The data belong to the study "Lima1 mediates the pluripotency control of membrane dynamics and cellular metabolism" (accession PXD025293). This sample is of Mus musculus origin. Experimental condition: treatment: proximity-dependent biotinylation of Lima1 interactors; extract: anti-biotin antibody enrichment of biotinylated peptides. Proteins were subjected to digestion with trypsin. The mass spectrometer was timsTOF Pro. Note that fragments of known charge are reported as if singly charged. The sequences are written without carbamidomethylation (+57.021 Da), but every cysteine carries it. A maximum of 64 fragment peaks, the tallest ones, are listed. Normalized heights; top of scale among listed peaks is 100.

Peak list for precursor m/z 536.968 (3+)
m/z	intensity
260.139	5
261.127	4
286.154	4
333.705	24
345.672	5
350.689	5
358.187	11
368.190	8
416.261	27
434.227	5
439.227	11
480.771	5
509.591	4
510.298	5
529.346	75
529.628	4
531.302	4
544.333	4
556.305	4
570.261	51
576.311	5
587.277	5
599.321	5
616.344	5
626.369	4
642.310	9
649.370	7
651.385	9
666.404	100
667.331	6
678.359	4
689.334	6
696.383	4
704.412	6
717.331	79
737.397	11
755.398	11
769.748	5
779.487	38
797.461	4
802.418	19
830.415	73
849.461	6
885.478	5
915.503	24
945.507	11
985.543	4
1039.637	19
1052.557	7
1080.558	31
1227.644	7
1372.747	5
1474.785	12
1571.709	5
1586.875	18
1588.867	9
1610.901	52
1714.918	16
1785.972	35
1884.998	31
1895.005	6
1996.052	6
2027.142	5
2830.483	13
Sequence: SRNPDFLLHIIQR, near certain, 99%
Molecular formula: C72H117N23O19
Matched intensity: 56%
Neutral mass: 1607.882 Da
Annotation:
666.404 y5
717.331 b6
529.346 y4
830.415 b7
570.261 b5
779.487 y6
1080.558 b9
416.261 y3
333.705 y5(2+)
1039.637 y8
802.418 a7
358.187 b3
1052.557 a9
689.334 a6
286.154 y2-NH3
626.369 y10(2+)